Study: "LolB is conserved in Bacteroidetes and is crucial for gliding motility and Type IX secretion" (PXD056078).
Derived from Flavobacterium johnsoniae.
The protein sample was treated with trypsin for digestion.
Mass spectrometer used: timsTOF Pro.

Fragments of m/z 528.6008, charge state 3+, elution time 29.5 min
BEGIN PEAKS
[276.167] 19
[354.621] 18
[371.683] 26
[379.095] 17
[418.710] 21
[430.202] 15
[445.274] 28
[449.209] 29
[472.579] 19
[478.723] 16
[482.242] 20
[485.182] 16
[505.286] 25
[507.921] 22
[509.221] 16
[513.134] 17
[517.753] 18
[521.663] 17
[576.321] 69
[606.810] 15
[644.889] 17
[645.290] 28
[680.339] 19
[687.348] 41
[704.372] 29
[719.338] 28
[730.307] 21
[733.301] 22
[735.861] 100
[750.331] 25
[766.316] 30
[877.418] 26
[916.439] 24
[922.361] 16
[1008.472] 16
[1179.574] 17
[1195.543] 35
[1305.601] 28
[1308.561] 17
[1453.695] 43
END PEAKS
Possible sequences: {"IFKDFDNQMQAVK": "secure"}
Mods: none; Formula: C71H110N18O21S; Error: -0.5 ppm; Explained intensity: 42%; Cleavages seen: 6 of 12; Residues whose order the peaks leave open: F2-K3, D4-N7, Q10-V12
Peak assignments: 276.167 internal-FK, 445.274 y4, 576.321 y5, 687.348 y6-NH3, 704.372 y6, 719.338 b12++, 735.861 y12++, 1008.472 b8, 1195.543 y10, 1305.601 y11-H2O, 1453.695 y12-NH3